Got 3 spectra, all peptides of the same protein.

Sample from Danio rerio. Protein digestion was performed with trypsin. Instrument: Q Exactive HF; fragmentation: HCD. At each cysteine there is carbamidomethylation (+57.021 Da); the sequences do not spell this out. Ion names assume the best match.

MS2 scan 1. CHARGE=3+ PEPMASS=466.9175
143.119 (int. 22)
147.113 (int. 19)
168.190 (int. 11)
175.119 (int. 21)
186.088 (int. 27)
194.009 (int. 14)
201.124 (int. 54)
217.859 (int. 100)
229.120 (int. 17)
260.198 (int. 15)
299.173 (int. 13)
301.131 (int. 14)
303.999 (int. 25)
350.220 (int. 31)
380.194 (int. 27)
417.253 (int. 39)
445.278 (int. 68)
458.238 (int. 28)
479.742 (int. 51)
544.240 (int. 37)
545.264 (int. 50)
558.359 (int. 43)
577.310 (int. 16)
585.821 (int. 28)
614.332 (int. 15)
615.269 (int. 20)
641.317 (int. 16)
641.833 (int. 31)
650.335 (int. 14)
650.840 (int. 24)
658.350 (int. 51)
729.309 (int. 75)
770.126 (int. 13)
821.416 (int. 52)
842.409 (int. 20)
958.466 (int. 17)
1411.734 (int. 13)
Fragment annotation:
175.119 y(1) +R
458.238 y(4) +GPE
545.264 y(5) +S
658.350 y(6) +I
821.416 y(7) +Y
958.466 y(8) +H
479.742 y(8)^2+
585.821 y(10)^2+ +IV
650.335 y(11)^2+ +E
229.120 b(2) +VE
641.317 y(6)-NH3
577.310 y(10)-NH3^2+
641.833 y(11)-NH3^2+
201.124 a(2)
350.220 int(IVH)
Sequence: VEIVHYISGPER (confidence 99%)

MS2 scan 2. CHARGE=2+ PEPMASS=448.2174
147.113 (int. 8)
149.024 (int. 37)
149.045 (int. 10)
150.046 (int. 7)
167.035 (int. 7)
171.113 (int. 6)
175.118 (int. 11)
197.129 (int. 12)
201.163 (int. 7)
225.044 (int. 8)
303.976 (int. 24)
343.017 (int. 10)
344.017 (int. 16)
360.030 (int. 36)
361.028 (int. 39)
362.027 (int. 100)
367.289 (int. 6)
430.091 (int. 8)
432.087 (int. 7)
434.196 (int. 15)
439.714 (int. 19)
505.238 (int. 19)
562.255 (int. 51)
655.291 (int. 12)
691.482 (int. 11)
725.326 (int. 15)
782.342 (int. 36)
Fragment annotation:
175.118 y(1) +R
434.196 y(4) +GSD
505.238 y(5) +A
562.255 y(6) +G
725.326 y(7) +Y
782.342 y(8) +G
171.113 b(2) +LG
Sequence: LGYGAGSDR (confidence 99%)

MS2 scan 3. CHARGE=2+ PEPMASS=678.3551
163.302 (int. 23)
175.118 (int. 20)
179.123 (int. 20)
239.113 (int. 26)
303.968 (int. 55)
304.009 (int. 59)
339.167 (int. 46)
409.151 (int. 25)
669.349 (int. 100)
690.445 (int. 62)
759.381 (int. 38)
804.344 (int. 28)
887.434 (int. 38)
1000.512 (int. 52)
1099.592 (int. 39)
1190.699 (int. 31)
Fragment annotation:
175.118 y(1) +R
759.381 y(6)
887.434 y(7) +Q
1000.512 y(8) +L
1099.592 y(9) +V
239.113 b(2)-H2O
339.167 b(3)-NH3
669.349 prec-H2O^2+
Sequence: QQVLQQQQAER (confidence 99%)

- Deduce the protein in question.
  Protein bassoon isoform X1 (bsna, A0AC58GCG4).